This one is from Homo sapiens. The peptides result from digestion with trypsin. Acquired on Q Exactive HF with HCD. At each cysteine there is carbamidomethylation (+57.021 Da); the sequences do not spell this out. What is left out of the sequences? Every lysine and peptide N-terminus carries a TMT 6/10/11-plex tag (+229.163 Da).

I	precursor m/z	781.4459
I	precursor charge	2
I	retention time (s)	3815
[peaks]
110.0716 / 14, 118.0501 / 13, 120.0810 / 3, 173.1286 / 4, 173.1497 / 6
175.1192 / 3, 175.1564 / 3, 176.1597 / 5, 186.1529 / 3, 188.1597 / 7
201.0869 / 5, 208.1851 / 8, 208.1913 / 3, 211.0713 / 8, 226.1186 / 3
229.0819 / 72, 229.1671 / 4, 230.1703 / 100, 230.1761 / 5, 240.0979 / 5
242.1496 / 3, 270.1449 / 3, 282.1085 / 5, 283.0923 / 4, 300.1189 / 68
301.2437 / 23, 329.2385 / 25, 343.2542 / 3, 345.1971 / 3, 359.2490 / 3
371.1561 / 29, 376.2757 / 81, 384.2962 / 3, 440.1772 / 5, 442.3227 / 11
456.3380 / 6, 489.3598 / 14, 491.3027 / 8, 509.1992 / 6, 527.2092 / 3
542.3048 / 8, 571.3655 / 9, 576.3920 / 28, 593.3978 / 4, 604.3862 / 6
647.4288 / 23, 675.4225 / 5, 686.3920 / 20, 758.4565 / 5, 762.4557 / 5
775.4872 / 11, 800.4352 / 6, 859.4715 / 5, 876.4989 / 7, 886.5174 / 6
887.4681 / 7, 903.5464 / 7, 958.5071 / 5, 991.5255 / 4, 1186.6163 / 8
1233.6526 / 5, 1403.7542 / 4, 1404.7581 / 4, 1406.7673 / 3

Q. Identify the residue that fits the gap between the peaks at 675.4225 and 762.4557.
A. The observed gap, 87.0332, agrees with the residue mass of serine (S), 87.0320.

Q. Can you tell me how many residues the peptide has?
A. Peptide length = 10 residues.

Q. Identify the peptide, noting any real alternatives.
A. VLEDNSALDK
Posterior probability: 99%

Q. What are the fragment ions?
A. 230.17: cleaved tag | 376.28: y1 | 329.24: b1 | 301.24: a1 | 686.39: b4 | 442.32: b2 | 571.37: b3 | 1186.62: b9 | 491.30: y2 | 876.50: y6 | 887.47: b6 | 800.44: b5 | 604.39: y3 | 958.51: b7 | 675.42: y4 | 1233.65: y9 | 762.46: y5 | 859.47: y6-NH3 | 991.53: y7 | 359.25: y1-NH3

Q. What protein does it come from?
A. Dipeptidyl peptidase 4 (DPP4, P27487), residues 493 to 502.